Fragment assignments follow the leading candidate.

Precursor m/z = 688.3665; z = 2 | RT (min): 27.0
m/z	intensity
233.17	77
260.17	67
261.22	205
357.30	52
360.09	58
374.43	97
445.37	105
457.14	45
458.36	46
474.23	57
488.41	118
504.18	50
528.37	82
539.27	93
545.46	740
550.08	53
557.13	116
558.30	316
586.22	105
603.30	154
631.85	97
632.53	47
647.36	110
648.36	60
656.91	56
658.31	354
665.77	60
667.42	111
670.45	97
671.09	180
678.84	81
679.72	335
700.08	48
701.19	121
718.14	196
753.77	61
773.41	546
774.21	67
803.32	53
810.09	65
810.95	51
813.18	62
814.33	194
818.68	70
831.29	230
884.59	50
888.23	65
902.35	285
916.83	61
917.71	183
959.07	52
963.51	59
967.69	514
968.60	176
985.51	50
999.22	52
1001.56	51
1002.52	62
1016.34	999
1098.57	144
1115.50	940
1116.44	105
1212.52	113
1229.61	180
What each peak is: 233.17 a(2); 260.17 y(2); 261.22 b(2); 357.30 y(3)-NH3; 360.09 b(3); 374.43 y(3); 457.14 b(4)-NH3; 474.23 b(4); 488.41 y(4); 528.37 y(5)-NH3; 545.46 y(5); 558.30 y(10)^2+; 586.22 b(5)-NH3; 603.30 b(5); 631.85 y(11)^2+; 658.31 y(6); 679.72 precursor-H2O^2+; 701.19 b(6)-NH3; 718.14 b(6); 773.41 y(7); 774.21 y(7) isotope; 803.32 a(7); 814.33 b(7)-NH3; 831.29 b(7); 888.23 b(8); 902.35 y(8); 985.51 b(9)-NH3; 1002.52 b(9); 1016.34 y(9); 1098.57 b(10)-H2O or y(10)-NH3; 1115.50 y(10); 1212.52 b(11)-NH3; 1229.61 b(11)
Putative peptide: IFVNEDIGNNIK
Confidence: firm, 99%
PTMs: none | Calculated monoisotopic mass: 1374.7143 Da | Matched intensity: 71% | Cleavages seen: 11 of 11 | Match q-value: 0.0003 | Order not fixed by the main ion series: none

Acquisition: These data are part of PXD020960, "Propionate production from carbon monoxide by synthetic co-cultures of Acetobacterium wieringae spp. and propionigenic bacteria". Organisms in this study: Acetobacterium wieringae and Anaerotignum neopropionicum DSM 3847. Experimental condition: strain: Acetobacterium wieringae strain JM + Anaerotignum neopropionicum DSM 3847; material: cell pellet; treatment: carbon monoxide with 20 mM acetate; medium: basal medium with 1 mM formate, 0.1 g/L yeast extract, 20 mM acetate, CO/N2/CO2 (50:30:20) headspace; time: day 4; extract: SDS lysate, in-gel trypsin digest; fraction: gel slice 1. The protease here was trypsin. Instrument and fragmentation method: LTQ Orbitrap, CID. Expect fragment mass errors of up to 0.5 m/z.